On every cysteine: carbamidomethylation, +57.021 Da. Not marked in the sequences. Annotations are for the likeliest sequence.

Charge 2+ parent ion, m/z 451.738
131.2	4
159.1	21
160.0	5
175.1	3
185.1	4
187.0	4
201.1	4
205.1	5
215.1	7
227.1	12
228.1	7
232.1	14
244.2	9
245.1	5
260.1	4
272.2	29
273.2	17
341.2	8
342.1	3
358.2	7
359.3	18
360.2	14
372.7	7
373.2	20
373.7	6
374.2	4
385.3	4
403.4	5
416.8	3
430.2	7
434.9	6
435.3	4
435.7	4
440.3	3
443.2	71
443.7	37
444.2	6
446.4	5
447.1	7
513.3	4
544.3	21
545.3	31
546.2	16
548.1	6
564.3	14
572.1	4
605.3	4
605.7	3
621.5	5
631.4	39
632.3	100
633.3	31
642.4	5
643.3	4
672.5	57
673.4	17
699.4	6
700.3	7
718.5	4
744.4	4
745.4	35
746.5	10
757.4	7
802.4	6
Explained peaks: 131.2: a2, 227.1: y2-NH3, 244.2: y2 or a3, 272.2: b3, 341.2: b4-H2O or y3-NH3, 358.2: y3, 359.3: b4, 372.7: y6 2+, 443.2: prec-H2O 2+, 443.7: prec-NH3 2+, 544.3: y4, 545.3: b5, 631.4: y5, 642.4: b6-NH3, 744.4: y6
Ranking:
#1 TGLSWNPK [firm]
PTMs: none | Elemental formula: C41H63N11O12 | Calculated mass: 901.4658 Da | Backbone bonds with an ion: 4 of 7 | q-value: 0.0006 | Protein match: Adenylyl cyclase-associated protein (AB1Y20_016972, A0AB34ICX8) | Position in protein: 204-211 | Measured neutral mass: 901.461 Da | Order not shown by the fragments: T1-G2, N6-K8

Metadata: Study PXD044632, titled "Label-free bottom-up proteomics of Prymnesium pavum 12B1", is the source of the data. The analysed material came from Prymnesium parvum. Conditions of this sample: strain: 12B1; material: lyophilized cell pellet; extract: tryptic peptides (urea/SDS lysate). Enzyme used for proteolysis: trypsin. Which instrument and fragmentation? Orbitrap Fusion and CID. Fragment m/z values are accurate only to about 0.5.